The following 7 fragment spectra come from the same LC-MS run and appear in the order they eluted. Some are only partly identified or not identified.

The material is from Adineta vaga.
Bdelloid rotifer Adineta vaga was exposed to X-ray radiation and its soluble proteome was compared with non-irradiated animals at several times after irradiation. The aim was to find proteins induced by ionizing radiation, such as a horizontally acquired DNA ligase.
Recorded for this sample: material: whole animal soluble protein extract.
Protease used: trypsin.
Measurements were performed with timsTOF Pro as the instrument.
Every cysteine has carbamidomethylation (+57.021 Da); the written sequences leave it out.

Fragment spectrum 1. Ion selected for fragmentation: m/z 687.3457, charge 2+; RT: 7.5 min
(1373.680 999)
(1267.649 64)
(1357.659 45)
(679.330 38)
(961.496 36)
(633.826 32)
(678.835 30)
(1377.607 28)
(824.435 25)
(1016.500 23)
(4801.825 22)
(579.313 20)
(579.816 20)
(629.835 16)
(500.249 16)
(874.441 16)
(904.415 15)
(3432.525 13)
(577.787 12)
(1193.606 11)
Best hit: DTPVHNLQAHNK
How sure: 90%
Mods: none
Theoretical neutral mass: 1372.6848 Da
Mass error: -5.8 ppm
Bond coverage: 4 of 11
Peak assignments: y10^2 579.313, y10^2 M+1 579.816, y11^2 629.835, parent-NH3^2 678.835, parent-NH3^2 M+1 679.330, y7 824.435, y8 961.496

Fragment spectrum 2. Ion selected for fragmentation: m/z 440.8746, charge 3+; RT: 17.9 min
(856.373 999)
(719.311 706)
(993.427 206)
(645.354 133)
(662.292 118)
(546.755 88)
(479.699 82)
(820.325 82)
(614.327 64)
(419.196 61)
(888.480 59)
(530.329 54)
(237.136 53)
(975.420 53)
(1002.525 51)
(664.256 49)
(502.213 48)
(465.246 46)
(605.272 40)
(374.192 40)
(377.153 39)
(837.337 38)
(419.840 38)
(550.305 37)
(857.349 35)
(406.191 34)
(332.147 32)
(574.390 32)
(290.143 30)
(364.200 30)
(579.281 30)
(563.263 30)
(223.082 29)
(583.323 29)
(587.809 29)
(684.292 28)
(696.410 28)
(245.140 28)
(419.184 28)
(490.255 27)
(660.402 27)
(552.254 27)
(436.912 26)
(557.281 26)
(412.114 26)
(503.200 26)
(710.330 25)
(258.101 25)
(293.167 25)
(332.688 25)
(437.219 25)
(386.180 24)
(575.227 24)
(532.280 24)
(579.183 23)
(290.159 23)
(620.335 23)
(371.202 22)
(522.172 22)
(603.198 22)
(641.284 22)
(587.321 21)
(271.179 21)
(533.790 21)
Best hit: DIVHHGGWEDR
How sure: 99%
Mods: none
Theoretical neutral mass: 1319.6007 Da
Mass error: +1.0 ppm
Bond coverage: 8 of 10
Peak assignments: internal VH 237.136, y2 290.143, internal HHG 332.147, internal VHH 374.192, y3 419.184, b4 465.246, y9^2 546.755, y4 605.272, y5 662.292, y6 719.311, y7 856.373, y8-H2O 975.420, y8 993.427

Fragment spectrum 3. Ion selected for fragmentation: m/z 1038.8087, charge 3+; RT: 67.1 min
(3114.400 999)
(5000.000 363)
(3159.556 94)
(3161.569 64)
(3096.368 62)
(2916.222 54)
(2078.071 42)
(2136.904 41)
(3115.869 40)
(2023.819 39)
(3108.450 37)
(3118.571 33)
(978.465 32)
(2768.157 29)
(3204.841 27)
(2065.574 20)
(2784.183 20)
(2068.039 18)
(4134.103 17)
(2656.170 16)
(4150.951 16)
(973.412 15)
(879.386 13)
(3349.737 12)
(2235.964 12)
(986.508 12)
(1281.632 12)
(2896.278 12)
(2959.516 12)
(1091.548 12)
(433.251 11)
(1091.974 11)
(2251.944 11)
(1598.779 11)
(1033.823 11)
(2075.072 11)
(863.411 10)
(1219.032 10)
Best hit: FANKPYSLDNNYDDYQVHFTVMNYR
How sure: 60%
Peak assignments: y23 2896.278, parent 3114.400

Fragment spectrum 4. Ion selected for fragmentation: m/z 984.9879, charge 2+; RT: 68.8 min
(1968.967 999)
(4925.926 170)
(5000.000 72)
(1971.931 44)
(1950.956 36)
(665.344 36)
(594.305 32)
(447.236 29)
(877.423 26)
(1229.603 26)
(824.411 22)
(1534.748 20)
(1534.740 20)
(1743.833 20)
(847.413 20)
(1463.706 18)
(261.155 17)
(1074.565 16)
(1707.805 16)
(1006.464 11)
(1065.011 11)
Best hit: GTYLASFHEQGIAFWGGK
How sure: 90%
Mods: none
Theoretical neutral mass: 1967.9530 Da
Mass error: +4.2 ppm
Bond coverage: 10 of 17
Peak assignments: y3 261.155, y4 447.236, y5 594.305, y6 665.344, y15^2 824.411, b8 877.423, b9 1006.464, y11 1229.603, y13 1463.706, y14 1534.740, parent 1968.967

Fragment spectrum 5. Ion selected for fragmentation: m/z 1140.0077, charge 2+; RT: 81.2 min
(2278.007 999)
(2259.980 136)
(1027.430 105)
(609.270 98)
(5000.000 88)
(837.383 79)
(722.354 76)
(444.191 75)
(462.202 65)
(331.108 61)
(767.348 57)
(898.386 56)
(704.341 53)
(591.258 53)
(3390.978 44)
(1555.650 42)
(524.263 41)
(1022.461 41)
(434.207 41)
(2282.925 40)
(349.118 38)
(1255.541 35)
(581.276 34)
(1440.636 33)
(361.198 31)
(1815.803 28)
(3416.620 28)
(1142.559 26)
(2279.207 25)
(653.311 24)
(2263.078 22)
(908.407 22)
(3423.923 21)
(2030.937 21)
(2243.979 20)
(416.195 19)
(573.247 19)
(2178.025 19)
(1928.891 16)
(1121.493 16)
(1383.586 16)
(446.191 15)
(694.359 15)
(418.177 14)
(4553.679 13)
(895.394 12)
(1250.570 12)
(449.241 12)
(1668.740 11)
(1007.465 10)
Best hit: CSTIFIDGQDIEM[Oxidation]NDYWR
How sure: 90%
Mods: oxidation on M13
Theoretical neutral mass: 2277.9671 Da
Mass error: +14.8 ppm
Bond coverage: 9 of 17
Peak assignments: b3-H2O 331.108, b3 349.118, y2 361.198, a4 434.207, b4-H2O 444.191, internal STIF 449.241, b4 462.202, y3 524.263, a5 581.276, b5-H2O 591.258, b5 609.270, a6 694.359, b6-H2O 704.341, b6 722.354, b7 837.383, b9 1022.461, b11 1250.570

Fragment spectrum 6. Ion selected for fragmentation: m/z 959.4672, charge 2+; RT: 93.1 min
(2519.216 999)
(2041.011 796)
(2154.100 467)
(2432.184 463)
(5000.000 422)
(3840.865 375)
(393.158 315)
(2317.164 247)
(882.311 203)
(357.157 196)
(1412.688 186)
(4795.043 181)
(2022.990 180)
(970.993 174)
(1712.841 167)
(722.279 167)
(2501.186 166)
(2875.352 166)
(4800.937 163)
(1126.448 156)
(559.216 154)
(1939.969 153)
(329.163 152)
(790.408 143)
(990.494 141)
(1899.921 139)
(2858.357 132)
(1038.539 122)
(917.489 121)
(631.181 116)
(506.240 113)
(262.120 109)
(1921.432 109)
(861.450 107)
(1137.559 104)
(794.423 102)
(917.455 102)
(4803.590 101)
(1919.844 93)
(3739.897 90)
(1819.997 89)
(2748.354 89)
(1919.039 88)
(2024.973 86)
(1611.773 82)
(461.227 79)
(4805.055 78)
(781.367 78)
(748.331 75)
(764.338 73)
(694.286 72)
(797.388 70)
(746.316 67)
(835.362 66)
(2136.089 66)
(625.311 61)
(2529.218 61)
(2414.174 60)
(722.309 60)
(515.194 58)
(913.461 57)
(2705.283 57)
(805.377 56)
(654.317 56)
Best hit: FNMIFQFEATNLWEK
How sure: 90%
Mods: none
Theoretical neutral mass: 1916.9131 Da
Mass error: +3.5 ppm
Bond coverage: 7 of 14
Peak assignments: b2 262.120, b3 393.158, b4 506.240, b6-NH3 764.338, b6 781.367, y6 790.408, y7 861.450, y8 990.494, y9 1137.559, y11 1412.688

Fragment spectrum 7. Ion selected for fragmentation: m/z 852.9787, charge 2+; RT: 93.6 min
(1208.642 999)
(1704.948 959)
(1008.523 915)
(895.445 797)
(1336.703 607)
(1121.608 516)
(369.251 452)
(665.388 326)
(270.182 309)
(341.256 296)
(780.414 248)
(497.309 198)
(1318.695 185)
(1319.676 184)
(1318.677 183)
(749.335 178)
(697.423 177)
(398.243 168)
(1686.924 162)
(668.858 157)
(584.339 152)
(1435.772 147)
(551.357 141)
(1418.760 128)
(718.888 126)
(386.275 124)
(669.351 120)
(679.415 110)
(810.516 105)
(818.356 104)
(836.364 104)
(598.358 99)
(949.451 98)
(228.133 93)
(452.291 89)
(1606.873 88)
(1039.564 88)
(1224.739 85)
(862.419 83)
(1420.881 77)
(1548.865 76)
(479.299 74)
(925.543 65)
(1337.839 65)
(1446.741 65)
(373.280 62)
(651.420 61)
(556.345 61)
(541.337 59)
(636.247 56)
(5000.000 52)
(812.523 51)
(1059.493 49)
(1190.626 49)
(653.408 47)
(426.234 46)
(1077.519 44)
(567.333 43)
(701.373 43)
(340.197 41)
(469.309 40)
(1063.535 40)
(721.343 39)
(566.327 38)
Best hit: VGLVQSLIDDYELIK
How sure: 99%
Mods: none
Theoretical neutral mass: 1703.9346 Da
Mass error: +4.9 ppm
Bond coverage: 10 of 14
Peak assignments: internal VQ 228.133, b3 270.182, a4 341.256, b4 369.251, y3 373.280, internal GLVQ 398.243, b5-H2O 479.299, b5 497.309, a6 556.345, b6-H2O 566.327, b6 584.339, y5 665.388, y11^2 668.858, b7-H2O 679.415, b7 697.423, y6 780.414, b8 810.516, y7 895.445, b9 925.543, y8 1008.523, y9 1121.608, y10-H2O 1190.626, y10 1208.642, y11-H2O 1318.695, y11-NH3 1319.676, y11 1336.703, y12-NH3 1418.760, y12 1435.772, y13 1548.865, parent 1704.948